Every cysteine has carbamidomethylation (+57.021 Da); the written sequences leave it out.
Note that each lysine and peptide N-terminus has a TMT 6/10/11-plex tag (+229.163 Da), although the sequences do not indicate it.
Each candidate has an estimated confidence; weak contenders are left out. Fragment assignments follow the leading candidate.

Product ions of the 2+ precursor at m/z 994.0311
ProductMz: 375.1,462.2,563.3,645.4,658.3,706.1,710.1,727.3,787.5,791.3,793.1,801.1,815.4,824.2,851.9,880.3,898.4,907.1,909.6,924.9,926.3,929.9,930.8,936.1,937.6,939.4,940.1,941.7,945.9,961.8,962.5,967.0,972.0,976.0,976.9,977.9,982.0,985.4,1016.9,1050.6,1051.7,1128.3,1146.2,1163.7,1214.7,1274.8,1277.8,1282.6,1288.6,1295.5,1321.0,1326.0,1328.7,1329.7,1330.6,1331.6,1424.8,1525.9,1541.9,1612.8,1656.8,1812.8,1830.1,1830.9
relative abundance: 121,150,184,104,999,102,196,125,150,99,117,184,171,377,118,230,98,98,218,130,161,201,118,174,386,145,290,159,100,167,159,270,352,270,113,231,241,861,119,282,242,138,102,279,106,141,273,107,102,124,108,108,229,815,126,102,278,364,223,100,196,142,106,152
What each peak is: y6 658.3 | y9 1050.6 | y10 1163.7 | y11 1277.8 | y12 1424.8 | y13 1525.9 | y14 1656.8 | b2 462.2 | b3 563.3 | b6 937.6 | b8 1214.7 | b9 1329.7 | b11 1541.9 | b12 1612.8 | a6 909.6 | precursor-H2O 2+ 985.4 | b9 isotope 1330.6
Top candidate: TMTFNLNYDVLAVTR
Confidence: 0.99
Next best: nothing close
PTMs: only the fixed ones | Elemental formula: C86[13C]4H144N21[15N]O26S | Calculated monoisotopic mass: 1986.0447 Da | Share of listed intensity explained: 43% | Backbone bonds with an ion: 10 of 14 | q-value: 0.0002 | From protein: Uncharacterized protein (PAPYR_12262, A0ABQ8U5T9) | Measured neutral mass: 1986.048 Da

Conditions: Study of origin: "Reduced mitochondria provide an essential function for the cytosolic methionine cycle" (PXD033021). Taxonomy: Paratrimastix pyriformis. Recorded for this sample: material: cells; tmt channels: differential centrifugation subcellular fractions (LOPIT). Protease used: trypsin. MS2 spectra: CID, acquired on Orbitrap Fusion. Expect fragment mass errors of up to 0.5 m/z.